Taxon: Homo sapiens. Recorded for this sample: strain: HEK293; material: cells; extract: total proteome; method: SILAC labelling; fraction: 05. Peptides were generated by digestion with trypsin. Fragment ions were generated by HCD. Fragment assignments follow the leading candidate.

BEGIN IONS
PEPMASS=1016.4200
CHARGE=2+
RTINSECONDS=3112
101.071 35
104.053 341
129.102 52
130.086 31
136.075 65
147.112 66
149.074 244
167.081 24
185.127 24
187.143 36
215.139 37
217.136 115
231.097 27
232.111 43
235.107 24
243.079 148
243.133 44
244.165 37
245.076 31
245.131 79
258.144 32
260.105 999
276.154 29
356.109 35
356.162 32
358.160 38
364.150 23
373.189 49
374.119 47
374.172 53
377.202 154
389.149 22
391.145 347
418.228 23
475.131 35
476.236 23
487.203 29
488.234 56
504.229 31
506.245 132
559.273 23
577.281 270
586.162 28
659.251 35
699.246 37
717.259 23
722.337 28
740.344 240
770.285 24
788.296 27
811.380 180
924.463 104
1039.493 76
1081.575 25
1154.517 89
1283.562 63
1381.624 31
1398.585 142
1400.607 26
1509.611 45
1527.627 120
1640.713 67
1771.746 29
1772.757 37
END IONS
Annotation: y1 (147.11), y2 (276.15), y3 (377.20), y4 (506.25), y5 (577.28), y6 (740.34), y7 (811.38), y8 (924.46), y9 (1039.49), y10 (1154.52), y11 (1283.56), y12 (1398.59), y13 (1527.63), y14 (1640.71), y15 (1771.75), b2 (260.11), b3 (391.15), b4 (504.23), y1-H2O (129.10), y1-NH3 (130.09), y2-H2O (258.14), y4-H2O (488.23), y5-H2O (559.27), y6-H2O (722.34), y13-H2O (1509.61), b2-NH3 (243.08), b3-NH3 (374.12), b4-NH3 (487.20), a2 (232.11), a4 (476.24), internal LA (185.13), internal LE-CO (215.14), internal ML-CO (217.14), internal ET (231.10), internal AY (235.11), internal LE (243.13), internal ED (245.08), internal ML (245.13), internal MLE-H2O (356.16), internal LED (358.16), internal YAE (364.15), internal QML (373.19), internal MLE (374.17), internal DEDD (475.13), imm(Q) (101.07), imm(M) (104.05), imm(Y) (136.08), y15 iso1 (1772.76)
Hits:
#1 MQMLEDEDDLAYAETEK at M+1 (very likely)
Mods: none
Chemical formula: C84H131N19O35S2
Theoretical neutral mass: 2029.8496 Da
Explained intensity: 88%
Source protein: Cytoplasmic dynein 1 heavy chain 1 (DYNC1H1, Q14204)
Taxon: Homo sapiens
Order not shown by the fragments: M1-Q2